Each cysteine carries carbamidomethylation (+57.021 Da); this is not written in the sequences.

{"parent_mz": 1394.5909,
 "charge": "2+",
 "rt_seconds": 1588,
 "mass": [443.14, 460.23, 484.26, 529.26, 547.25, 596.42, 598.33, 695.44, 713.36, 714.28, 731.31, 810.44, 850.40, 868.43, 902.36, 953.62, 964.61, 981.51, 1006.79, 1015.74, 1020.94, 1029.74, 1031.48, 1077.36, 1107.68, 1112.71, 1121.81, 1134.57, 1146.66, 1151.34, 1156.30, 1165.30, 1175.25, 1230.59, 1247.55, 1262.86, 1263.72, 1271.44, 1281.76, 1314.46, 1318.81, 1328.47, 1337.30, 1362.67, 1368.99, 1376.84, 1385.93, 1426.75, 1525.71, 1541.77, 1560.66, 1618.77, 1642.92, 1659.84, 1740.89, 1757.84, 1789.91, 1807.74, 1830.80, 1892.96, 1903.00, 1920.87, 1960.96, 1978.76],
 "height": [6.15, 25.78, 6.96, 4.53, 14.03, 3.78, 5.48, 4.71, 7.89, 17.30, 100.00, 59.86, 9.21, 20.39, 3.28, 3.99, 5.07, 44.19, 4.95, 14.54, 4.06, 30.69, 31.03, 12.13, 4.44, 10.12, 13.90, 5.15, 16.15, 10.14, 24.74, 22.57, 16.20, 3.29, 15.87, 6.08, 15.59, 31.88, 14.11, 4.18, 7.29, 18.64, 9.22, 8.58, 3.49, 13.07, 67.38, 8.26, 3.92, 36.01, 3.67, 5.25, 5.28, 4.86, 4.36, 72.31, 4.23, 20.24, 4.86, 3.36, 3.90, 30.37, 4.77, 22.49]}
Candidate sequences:
1. INPDRVDGNPGQYDTDYHPSSPDND (99%)
Chemical formula: C116H166N34O47
Explained intensity: 81%
Backbone bonds with an ion: 15 of 24
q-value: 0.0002
Measured neutral mass: 2787.167 Da
Ions assigned:
443.14  y4-NH3+
460.23  y4+
529.26  y5-H2O+
547.25  y5+
596.42  b5+
695.44  b6+
713.36  y7-H2O+
714.28  y7-NH3+
731.31  y7+
810.44  b7+
850.40  y8-H2O+ or b8-NH3+
868.43  y8+
953.62  a9+
964.61  b9-NH3+
981.51  b9+
1029.74  b18++
1031.48  y9+
1107.68  a11+
1112.71  b20-H2O++
1121.81  b20++
1146.66  y10+
1165.30  b21++
1175.25  y21++
1230.59  y11-NH3+
1247.55  y11+
1263.72  b12+
1271.44  b23++
1362.67  y12+
1385.93  p-H2O++
1426.75  b13+
1525.71  y13+
1541.77  b14+
1642.92  b15+
1740.89  b16-NH3+
1757.84  b16+
1807.74  y16+
1892.96  a17+
1903.00  b17-H2O+
1920.87  b17+
1978.76  y18+

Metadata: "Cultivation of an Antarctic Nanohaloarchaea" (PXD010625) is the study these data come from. The sample: run type: fraction series; organism: Candidatus Nanohaloarchaeum antarcticus with Halorubrum lacusprofundi (enrichment co-culture); material: cells (whole cell protein extract); extract: SDS-PAGE gel slice, in-gel trypsin digest; fraction: gel slice 52-95 kDa. Enzymatic digestion was performed using trypsin. The instrument was Orbitrap Fusion Lumos. MS2 resolution: low (0.5 m/z tolerance).